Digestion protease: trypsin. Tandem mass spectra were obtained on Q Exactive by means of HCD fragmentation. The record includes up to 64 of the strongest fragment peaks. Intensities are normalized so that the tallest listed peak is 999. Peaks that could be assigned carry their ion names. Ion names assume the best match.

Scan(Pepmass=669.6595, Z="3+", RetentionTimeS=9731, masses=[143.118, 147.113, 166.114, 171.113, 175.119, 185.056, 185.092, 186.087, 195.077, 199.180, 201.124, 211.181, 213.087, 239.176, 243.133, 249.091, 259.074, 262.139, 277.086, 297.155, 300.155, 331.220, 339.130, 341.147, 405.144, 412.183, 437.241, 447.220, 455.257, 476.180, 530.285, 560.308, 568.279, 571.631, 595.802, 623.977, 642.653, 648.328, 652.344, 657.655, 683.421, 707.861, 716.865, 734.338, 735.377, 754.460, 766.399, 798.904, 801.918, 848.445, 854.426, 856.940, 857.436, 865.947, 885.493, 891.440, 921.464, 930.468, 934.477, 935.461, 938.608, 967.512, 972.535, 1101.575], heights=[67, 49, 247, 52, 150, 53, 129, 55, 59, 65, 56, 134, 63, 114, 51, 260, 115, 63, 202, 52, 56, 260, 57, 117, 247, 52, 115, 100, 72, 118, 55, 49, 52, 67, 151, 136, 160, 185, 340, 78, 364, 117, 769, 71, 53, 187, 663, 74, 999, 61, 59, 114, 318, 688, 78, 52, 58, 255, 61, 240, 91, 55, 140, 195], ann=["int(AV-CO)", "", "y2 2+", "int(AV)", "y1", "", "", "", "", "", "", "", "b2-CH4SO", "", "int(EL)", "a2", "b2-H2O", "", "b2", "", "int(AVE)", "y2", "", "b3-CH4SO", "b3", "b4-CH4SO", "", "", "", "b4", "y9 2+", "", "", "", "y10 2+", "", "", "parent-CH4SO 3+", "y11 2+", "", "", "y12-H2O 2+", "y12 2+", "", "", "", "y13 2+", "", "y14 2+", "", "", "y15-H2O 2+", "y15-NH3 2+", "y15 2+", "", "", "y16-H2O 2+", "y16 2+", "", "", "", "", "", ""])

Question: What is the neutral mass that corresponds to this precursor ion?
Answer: 2005.957 Da, the result of (m/z minus 1.00728) times 3.

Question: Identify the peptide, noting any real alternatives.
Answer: M[+15.9949]EQAVELMQETLAADRR, probability 0.99

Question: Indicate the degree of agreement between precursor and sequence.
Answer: The theoretical value, m/z 669.6593, yields a relative error of +0.3 ppm.

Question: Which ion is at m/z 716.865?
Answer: The peak at m/z 716.865 is assigned to y12 2+, which represents the last 12 residues (ELMQETLAADRR), charge 2+.

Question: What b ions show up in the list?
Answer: b2, b3 and b4.

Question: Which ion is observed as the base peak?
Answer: The peak at m/z 801.918 is the ion y14 2+, which here means the last 14 residues (AVELMQETLAADRR), charge 2+.